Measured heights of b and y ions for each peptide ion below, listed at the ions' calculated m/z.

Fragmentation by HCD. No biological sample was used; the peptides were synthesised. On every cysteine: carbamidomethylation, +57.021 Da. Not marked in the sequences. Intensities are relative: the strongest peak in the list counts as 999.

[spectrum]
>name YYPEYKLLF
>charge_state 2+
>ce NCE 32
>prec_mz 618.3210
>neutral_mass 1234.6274
   Product m/z        rel_int          label
       455.258            999           y7++
       909.508            420             y7
       683.413            280             y5
       166.086            260             y1
       812.455            150             y6
       327.134            140             b2
       520.349            110             y4
       279.170            100             y2
       536.789             30           y8++
       957.472             30             b7
       392.254             20             y3
      1070.556             20             b8

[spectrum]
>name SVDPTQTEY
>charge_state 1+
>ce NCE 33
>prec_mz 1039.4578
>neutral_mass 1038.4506
   Product m/z        rel_int          label
       738.330            999             y6
       302.135            490             b3
       540.230            380             y4
       729.341            350             b7
       628.294            290             b6
       858.384            290             b8
       412.171            220             y3
       182.081            190             y1
       853.357            150             y7
       187.108            140             b2
       399.187            130             b4
       311.124             70             y2
       641.278             70             y5

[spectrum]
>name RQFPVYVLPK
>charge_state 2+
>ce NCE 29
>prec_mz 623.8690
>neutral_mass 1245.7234
   Product m/z        rel_int          label
       244.166            999             y2
      1003.572            899             b8
       890.488            400             b7
       791.420            270             b6
       357.250            120             y3
       628.357            120             b5
       396.214            100           b6++
       445.748             90           b7++
       147.113             80             y1
       456.318             20             y4
       432.235             10             b3
       815.503             10             y7

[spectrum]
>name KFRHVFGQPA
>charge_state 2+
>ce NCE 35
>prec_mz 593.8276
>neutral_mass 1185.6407
   Product m/z        rel_int          label
       187.108            999             y2
      1000.548            260             b8
       500.777            220           b8++
       872.489             80             b7
       668.399             70             b5
       436.748             60           b7++
       315.166             50             y3
       408.237             50           b6++
       815.468             50             b6
       432.272             40             b3
       549.304             30           b9++
       569.331             30             b4
       334.703             20           b5++
       911.485             20             y8
      1058.553             20             y9
       372.188             10             y4

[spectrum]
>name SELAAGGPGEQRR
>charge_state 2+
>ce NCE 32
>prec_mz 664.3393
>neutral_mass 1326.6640
   Product m/z        rel_int          label
       556.302            999          y11++
       217.082            420             b2
       330.166            400             b3
       459.279            240             y3
       175.119            230             y1
       401.203            170             b4
       499.760            170          y10++
       856.438            140             y8
       371.701            130           y6++
       428.723            130           y8++
       927.476            110             y9
      1153.560            100            b12
       464.241             80           y9++
       472.240             80             b5
       998.513             80            y10
       742.395             70             y6
       620.823             60          y12++
       869.400             60            b10
       400.212             50           y7++

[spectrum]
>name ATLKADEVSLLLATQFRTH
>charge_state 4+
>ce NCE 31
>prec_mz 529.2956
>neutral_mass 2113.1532
   Product m/z        rel_int          label
       487.264            999           y8++
       543.806            859           y9++
       729.378            839             b7
       430.722            719           y7++
       860.437            659             y7
       789.400            500             y6
       156.077            470             y1
       643.864            440          y11++
       395.204            430           y6++
       560.294            380             y4
       600.335            340             b6
       688.353            290             y5
       915.478            220             b9
       828.446            190             b8
       973.521            190             y8
       173.092            150             b2
       413.226            130             y3
       458.243            130           b9++
      1028.562            130            b10
       257.124             90             y2
       344.680             80           y5++
       365.193             60           b7++
       485.308             50             b5
      1086.605             50             y9
       414.727             40           b8++
       610.335             40         y16+++
       286.176             30             b3
       362.873             30          y9+++
       648.030             30         y17+++
       850.952             30          y15++
       325.179             20          y8+++